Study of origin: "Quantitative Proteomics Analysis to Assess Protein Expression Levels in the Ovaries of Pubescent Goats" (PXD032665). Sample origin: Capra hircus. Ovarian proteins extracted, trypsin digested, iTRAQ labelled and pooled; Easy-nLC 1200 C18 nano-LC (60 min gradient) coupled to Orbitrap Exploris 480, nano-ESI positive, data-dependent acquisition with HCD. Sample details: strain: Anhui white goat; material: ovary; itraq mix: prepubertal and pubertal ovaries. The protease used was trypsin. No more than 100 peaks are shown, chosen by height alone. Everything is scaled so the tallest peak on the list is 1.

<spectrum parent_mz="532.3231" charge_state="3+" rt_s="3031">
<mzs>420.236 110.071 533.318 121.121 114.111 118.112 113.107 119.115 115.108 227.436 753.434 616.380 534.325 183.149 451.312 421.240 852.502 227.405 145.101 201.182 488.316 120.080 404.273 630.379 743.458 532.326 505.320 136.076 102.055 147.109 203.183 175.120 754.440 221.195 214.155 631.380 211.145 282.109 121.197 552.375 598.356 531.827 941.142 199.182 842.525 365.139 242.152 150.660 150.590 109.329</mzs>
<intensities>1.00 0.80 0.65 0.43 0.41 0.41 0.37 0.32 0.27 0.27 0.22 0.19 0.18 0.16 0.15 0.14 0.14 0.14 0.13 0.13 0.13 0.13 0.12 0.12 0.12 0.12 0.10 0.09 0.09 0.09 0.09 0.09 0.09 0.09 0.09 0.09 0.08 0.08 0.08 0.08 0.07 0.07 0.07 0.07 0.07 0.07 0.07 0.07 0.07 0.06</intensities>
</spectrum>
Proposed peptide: (+304.21)-DIPIVHQLLSR
Conf.: 99%
Alternatives: none in contention
Chemical formula: C65[13C]7H123N20[15N]O19
Backbone bonds with an ion: 7 of 10
Peak annotations:
175.120 y1
488.316 y4
616.380 y5
753.434 y6
852.502 y7
420.236 b1
630.379 b3
743.458 b4
842.525 b5
598.356 y5-H2O
505.320 a2
183.149 IP-CO internal
211.145 IP internal
110.071 imm(H)
113.107 reporter
114.111 reporter
115.108 reporter
118.112 reporter
119.115 reporter
121.121 reporter
421.240 b1 iso1
631.380 b3 iso1
754.440 y6 iso1